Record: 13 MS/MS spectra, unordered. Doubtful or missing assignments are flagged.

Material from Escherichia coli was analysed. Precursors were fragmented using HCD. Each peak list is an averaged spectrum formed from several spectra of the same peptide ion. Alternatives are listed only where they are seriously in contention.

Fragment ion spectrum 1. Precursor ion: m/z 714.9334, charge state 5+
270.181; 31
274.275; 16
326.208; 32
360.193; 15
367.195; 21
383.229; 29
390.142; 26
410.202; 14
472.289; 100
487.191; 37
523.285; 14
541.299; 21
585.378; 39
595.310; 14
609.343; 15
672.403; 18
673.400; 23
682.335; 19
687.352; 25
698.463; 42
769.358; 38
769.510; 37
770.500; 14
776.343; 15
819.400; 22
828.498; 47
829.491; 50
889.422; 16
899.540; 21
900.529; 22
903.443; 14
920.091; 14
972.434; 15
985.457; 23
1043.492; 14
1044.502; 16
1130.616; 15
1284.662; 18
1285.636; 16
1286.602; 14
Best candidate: LQLGGVFHM(+15.99)ATDWEPYAEHMLEVMSSIDGYK
Chance of being right: 0.55
Other contenders: LQLGGVFHMATDWEPYAEHM(+15.99)LEVMSSIDGYK, 0.05; something unlisted, 0.40
Positional isomers that this scan does not fully resolve.
Peak assignments for the first candidate:
ion	m/z
y7	769.358
y17++	985.457
y3	367.195
y6	682.335
b12	1286.602
y5	595.310

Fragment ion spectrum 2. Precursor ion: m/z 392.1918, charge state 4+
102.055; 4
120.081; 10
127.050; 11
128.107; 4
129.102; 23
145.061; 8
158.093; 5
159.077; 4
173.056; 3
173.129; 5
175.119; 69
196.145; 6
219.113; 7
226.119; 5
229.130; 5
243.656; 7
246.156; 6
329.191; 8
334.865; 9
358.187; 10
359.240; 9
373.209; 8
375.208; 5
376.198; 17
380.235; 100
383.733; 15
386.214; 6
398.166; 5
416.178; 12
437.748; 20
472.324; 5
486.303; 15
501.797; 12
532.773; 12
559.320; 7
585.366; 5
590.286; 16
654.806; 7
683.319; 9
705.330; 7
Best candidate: LSGEDSGRGTFFHR
Chance of being right: 0.90
Formula: C67H100N22O22
Peak assignments:
ion	m/z
y1	175.119
y10++	590.286
y9++	532.773
imm(F)	120.081
int(SGRG)	358.187
y12++	683.319
y11++	654.806
y1-NH3	158.093
a2	173.129
imm(E)	102.055

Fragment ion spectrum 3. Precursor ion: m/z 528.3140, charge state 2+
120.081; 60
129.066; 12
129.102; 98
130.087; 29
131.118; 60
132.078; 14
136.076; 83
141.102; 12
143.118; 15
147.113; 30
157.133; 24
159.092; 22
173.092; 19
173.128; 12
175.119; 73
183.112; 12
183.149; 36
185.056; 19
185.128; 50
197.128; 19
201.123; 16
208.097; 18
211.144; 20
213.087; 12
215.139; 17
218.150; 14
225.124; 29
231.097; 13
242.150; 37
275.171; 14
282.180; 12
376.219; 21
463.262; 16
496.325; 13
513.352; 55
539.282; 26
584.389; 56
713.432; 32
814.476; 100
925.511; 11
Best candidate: LQTEAPLKR
Chance of being right: 0.99
Formula: C46H82N14O14
Peak assignments:
ion	m/z
y7	814.476
y1	175.119
y5	584.389
y4	513.352
b2	242.150
y6	713.432
b2-NH3	225.124
y8-NH3++	463.262
y4-NH3	496.325
int(APL)	282.180
y8-NH3	925.511

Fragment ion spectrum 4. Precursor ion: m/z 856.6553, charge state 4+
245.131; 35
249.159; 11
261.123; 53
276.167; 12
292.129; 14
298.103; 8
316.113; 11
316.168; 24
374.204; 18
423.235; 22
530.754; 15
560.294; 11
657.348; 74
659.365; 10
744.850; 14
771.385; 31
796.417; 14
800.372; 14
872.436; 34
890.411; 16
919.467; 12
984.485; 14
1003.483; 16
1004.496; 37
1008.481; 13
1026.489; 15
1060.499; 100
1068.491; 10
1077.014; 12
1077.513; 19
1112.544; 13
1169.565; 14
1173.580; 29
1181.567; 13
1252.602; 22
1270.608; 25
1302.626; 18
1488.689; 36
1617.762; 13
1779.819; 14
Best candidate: MLAMVLHGMQGTPYIYQ(+0.98)GEEIGMTNPHFTR
Chance of being right: 0.98
Formula: C151H231N39O44S4
Peak assignments:
ion	m/z
y9	1060.499
y5	657.348
int(PY)	261.123
y13	1488.689
b2	245.131
y7	872.436
y6	771.385
y10	1173.580
b12	1270.608
b3	316.168
y3	423.235
b12-H2O	1252.602
y18++	1077.513
int(PYI)	374.204
y11	1302.626
y8	1003.483
y9++	530.754
b9	984.485
y14-H2O++	800.372
b7	796.417
y13++	744.850
b11	1169.565
b10	1112.544
y2	276.167
y4	560.294
int(Q(+0.98)GE)	316.113
y18-H2O++	1068.491
b6	659.365
int(Q(+0.98)GE-H2O)	298.103

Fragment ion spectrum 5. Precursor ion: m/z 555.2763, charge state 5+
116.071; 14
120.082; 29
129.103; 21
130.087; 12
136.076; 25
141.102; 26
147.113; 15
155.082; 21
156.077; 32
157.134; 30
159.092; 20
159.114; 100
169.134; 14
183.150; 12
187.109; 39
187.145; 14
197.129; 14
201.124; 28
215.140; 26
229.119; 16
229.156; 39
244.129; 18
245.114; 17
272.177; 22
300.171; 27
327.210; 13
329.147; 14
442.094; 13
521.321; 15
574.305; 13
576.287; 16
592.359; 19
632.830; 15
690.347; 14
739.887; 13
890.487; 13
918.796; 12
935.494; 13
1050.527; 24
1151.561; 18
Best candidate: LTEMHGTQQDTQAAIAWLQEHHVK
Chance of being right: 0.60
Other contenders: something unlisted, 0.40
Peak assignments:
ion	m/z
y2-NH3	229.156
b2	215.140
y1-H2O	129.103
imm(W)	159.092
y1	147.113
a2	187.145
b2-H2O	197.129
y7	890.487
y9++	574.305
y1-NH3	130.087

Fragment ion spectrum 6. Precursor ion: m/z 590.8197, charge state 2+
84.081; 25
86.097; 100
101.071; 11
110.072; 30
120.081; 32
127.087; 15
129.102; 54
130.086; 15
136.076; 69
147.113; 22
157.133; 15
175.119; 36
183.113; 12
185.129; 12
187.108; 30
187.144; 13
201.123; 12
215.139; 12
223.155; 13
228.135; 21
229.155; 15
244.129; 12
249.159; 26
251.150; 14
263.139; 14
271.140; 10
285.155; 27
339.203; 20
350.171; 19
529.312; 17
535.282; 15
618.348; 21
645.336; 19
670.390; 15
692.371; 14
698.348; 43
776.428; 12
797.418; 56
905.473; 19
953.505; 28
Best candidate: LNGVVYSSSVR
Chance of being right: 0.99
Formula: C51H85N15O17
Peak assignments:
ion	m/z
imm(L/I)	86.097
imm(Y)	136.076
y7	797.418
y6	698.348
y1	175.119
int(SV)	187.108
y9	953.505
b3	285.155
b2	228.135
int(VYS)	350.171
y5	535.282
int(VY)	263.139
int(NGV)	271.140

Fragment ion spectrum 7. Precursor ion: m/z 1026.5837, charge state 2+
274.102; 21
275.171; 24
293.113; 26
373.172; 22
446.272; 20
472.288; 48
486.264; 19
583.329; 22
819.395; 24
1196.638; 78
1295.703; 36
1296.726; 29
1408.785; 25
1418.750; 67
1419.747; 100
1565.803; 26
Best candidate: LVGFNLLVGGGLSIEHGNKK
Chance of being right: 0.90
Formula: C93H154N26O26
Peak assignments:
ion	m/z
y12	1196.638
y13	1295.703
y13 13C	1296.726
y14	1408.785
y5	583.329
y4	446.272

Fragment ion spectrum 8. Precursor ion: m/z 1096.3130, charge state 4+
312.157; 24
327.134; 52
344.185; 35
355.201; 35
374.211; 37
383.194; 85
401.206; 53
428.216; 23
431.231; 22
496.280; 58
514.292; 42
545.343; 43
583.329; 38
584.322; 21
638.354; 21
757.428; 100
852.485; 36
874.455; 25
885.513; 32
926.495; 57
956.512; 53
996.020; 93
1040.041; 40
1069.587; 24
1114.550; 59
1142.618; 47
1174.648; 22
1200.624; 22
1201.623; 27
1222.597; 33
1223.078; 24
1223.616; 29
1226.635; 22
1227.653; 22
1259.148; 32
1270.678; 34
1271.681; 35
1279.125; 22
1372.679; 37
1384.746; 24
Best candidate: LSASGIWLVISSTHGAGDIPDNLSPFYEALQEQKPDLSAVR
Chance of being right: 0.60
Other contenders: something unlisted, 0.40
Peak assignments:
ion	m/z
y7	757.428
y17++	996.020
int(GDIP)	383.194
int(PDN)	327.134
y10	1142.618
y5	545.343
y11 13C	1271.681
y11	1270.678
y8	885.513
y22++	1259.148
y21-H2O++	1201.623

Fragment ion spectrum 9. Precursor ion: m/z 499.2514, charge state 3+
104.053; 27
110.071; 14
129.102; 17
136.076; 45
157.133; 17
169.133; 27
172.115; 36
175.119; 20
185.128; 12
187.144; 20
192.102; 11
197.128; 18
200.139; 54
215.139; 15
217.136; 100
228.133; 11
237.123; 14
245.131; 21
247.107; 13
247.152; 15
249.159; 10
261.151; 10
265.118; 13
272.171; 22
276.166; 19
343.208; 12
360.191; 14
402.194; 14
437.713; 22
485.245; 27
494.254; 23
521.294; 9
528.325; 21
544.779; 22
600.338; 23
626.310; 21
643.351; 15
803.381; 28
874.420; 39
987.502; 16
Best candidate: MLYTLAC(+57.02)DGKAPR
Chance of being right: 0.99
Formula: C64H106N18O19S2
Peak assignments:
ion	m/z
a2	217.136
int(KA)	200.139
imm(Y)	136.076
y8	874.420
y7	803.381
y9-H2O++	485.245
imm(M)	104.053
y9++	494.254
y8++	437.713
y10++	544.779
y2	272.171
y11++	626.310
b2	245.131
y5	528.325
int(TL-CO)	187.144
y1	175.119
int(TL-H2O)	197.128
int(LA-CO)	157.133
y9	987.502
y6	643.351
int(TL)	215.139
int(YT-CO)	237.123
y7++	402.194
int(YT)	265.118
int(YT-H2O)	247.107
y3	343.208
int(LA)	185.128

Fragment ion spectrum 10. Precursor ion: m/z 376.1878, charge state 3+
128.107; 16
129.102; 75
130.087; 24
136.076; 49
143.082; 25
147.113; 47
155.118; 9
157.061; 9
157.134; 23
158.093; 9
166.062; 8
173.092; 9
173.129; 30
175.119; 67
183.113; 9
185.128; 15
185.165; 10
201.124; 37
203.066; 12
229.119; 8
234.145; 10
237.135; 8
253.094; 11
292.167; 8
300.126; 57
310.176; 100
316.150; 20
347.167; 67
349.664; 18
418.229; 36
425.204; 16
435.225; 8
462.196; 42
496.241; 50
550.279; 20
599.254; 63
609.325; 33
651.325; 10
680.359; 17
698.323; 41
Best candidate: LSDIVHDGDR
Chance of being right: 0.99
Formula: C46H75N15O18
Peak assignments:
ion	m/z
y3	347.167
y1	175.119
y5	599.254
y4	462.196
y6	698.323
b2	201.124
a2	173.129
b3	316.150
y6++	349.664
int(SD)	203.066
int(HD)	253.094
y1-NH3	158.093
b2-H2O	183.113
int(DI)	229.119
int(VH)	237.135

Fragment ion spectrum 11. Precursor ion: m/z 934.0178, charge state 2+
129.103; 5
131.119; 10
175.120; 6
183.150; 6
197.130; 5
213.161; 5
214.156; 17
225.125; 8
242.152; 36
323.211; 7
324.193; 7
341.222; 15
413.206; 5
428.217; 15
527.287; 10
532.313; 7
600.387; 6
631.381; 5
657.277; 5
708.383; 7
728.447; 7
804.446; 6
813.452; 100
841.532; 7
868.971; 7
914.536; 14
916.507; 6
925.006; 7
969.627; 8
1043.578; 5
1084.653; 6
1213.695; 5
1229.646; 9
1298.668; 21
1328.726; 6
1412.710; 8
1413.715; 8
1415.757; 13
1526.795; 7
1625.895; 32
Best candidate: LQPLSDEDKLQALQLR
Chance of being right: 0.99
Formula: C81H139N23O27
Peak assignments:
ion	m/z
y14++	813.452
b2	242.152
y14	1625.895
a2	214.156
y12	1415.757
b2-NH3	225.125
y8	969.627
y7	841.532
y15-NH3++	868.971
y12++	708.383
y6	728.447
y14-H2O++	804.446
y1	175.120
y11	1328.726
y9	1084.653
y5	600.387
y10	1213.695
int(PLSD)	413.206
int(PLSDED)	657.277

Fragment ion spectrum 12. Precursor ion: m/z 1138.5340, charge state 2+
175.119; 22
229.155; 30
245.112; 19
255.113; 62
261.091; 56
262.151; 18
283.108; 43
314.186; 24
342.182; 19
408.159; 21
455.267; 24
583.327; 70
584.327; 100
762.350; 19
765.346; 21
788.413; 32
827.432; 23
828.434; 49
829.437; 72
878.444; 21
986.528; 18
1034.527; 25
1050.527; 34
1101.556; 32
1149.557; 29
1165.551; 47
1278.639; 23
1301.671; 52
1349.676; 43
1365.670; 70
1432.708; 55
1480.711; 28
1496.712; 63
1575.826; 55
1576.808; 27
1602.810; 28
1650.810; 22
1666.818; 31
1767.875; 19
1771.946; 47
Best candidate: MEFTTGLMSLDTALNEM(+15.99)LSR
Chance of being right: 0.99
Formula: C95H158N24O34S3
Peak assignments:
ion	m/z
y12	1365.670
y13	1496.712
b2	261.091
y13-CH4SO	1432.708
y12-CH4SO	1301.671
y10	1165.551
y9	1050.527
y10-CH4SO	1101.556
y15	1666.818
y15-CH4SO	1602.810
y11	1278.639
y1	175.119
b3	408.159
y7	878.444
b7-H2O	762.350
y16	1767.875
y9-CH4SO	986.528
y2	262.151

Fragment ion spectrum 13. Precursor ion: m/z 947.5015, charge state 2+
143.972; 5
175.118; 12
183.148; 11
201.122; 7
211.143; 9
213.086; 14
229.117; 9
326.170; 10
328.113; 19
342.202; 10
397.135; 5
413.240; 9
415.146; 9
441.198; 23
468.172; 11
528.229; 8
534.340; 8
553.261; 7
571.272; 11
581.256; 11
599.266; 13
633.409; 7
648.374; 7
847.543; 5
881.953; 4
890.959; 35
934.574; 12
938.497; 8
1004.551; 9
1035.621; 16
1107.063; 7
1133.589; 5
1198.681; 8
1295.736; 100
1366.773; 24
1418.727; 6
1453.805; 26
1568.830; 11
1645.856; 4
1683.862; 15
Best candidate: LPDN(+0.98)SAPYTSTIVFLVR
Chance of being right: 0.99
Formula: C87H136N20O27
Peak assignments:
ion	m/z
y11	1295.736
y16++	890.959
y13	1453.805
y12	1366.773
b4	441.198
int(PDN(+0.98))	328.113
y9	1035.621
y15	1683.862
int(PD)	213.086
b6	599.266
y1	175.118
y8	934.574
a6	571.272
a2	183.148
y14	1568.830
b6-H2O	581.256
b3	326.170
int(PDN(+0.98)S)	415.146
b2	211.143
b5	528.229
y10	1198.681
y4	534.340
prec-H2O++	938.497
y5	633.409
y11++	648.374
y7	847.543
y16-H2O++	881.953